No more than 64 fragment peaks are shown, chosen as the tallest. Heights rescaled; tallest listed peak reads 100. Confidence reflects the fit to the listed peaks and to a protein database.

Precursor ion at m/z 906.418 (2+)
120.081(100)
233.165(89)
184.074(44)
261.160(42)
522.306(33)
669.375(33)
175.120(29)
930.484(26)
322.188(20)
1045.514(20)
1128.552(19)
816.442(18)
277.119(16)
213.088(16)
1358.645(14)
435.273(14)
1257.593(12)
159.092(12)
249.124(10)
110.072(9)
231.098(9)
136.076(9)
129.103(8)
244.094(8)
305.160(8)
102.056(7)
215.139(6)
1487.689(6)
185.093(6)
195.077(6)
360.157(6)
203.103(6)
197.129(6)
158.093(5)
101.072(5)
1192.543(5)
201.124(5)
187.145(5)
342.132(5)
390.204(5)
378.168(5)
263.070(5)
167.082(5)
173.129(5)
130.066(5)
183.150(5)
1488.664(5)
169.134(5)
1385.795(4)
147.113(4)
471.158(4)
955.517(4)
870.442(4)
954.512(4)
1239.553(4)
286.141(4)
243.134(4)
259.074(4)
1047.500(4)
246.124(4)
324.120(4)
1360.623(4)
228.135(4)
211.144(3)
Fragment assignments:
| m/z | ion |
|---|---|
| 102.056 | imm(E) |
| 120.081 | imm(F) |
| 158.093 | y1-NH3+ |
| 173.129 | internal-SL-CO |
| 175.120 | y1+ |
| 201.124 | internal-SL |
| 203.103 | internal-ET-CO |
| 213.088 | internal-ET-H2O |
| 231.098 | internal-ET |
| 233.165 | a2+ |
| 249.124 | internal-FE-CO |
| 261.160 | b2+ |
| 263.070 | internal-M[+15.9949]D |
| 277.119 | internal-FE |
| 305.160 | y2-NH3+ |
| 322.188 | y2+ |
| 360.157 | internal-FET-H2O |
| 378.168 | internal-FET |
| 390.204 | b3+ |
| 435.273 | y3+ |
| 522.306 | y4+ |
| 669.375 | y5+ |
| 816.442 | y6+ |
| 930.484 | y7+ |
| 1045.514 | y8+ |
| 1128.552 | y9-CH4SO+ |
| 1192.543 | y9+ |
| 1257.593 | y10-CH4SO+ |
| 1358.645 | y11-CH4SO+ |
| 1487.689 | y12-CH4SO+ |
Leading candidate: LFETEM[+15.9949]DNFFSLFR
P(correct): 0.99
Modified residues: oxidation on M6; Elemental formula: C84H118N18O25S; Calculated monoisotopic mass: 1810.8236 Da; Bond coverage: 11 of 13; Observed mass: 1810.821 Da

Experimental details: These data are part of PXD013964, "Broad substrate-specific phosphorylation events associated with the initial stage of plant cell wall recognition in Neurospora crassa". Sample species: Neurospora crassa. Sample details: strain: FGSC 2489; genotype: wild type; medium: Vogel's salts, pre-grown on 2% sucrose; treatment: cellobiose; dose: 0.5%; time: 2 minute. Digestion: trypsin. Instrument of acquisition: Q Exactive.